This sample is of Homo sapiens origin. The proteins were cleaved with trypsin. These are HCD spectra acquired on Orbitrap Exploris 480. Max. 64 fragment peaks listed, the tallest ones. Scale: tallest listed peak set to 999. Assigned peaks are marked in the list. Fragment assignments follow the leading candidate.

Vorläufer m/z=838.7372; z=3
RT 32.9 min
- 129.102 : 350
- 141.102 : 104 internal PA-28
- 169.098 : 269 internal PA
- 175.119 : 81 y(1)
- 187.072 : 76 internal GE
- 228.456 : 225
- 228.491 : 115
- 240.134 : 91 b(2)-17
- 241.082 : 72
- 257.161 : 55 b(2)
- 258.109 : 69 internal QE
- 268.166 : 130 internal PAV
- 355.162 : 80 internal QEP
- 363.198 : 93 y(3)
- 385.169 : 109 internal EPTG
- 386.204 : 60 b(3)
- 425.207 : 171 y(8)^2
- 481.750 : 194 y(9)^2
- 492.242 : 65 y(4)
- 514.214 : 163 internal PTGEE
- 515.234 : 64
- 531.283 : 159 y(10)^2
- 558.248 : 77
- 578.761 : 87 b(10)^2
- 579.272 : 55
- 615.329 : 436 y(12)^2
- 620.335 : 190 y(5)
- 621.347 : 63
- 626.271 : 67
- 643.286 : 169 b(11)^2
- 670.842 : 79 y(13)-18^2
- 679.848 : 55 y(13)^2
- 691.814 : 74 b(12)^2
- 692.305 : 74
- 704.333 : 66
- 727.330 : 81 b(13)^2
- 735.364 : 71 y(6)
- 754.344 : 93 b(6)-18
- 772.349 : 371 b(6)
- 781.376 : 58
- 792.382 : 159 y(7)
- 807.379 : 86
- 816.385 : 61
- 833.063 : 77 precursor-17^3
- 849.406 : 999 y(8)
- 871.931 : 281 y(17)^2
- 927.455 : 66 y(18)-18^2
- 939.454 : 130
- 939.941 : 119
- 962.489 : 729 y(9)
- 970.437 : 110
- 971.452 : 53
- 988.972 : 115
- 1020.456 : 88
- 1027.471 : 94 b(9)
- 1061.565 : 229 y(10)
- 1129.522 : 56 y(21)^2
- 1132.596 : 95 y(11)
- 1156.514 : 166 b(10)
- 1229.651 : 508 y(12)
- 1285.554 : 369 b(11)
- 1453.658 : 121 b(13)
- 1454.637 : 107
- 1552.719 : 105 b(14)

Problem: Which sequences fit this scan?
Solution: KQEEQEPTGEEPAVLGGDKESTR, 99%

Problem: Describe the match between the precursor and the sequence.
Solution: The deviation from the calculated m/z of 838.7367 is +0.6 ppm.

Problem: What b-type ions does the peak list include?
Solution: b2, b3, b6, b9, b10, b11, b12, b13 and b14.

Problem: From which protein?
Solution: DNA oxidative demethylase ALKBH2 (ALKBH2, Q6NS38), residues 16 to 38.

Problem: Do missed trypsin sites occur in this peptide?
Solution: 2 altogether: after K1 and K19.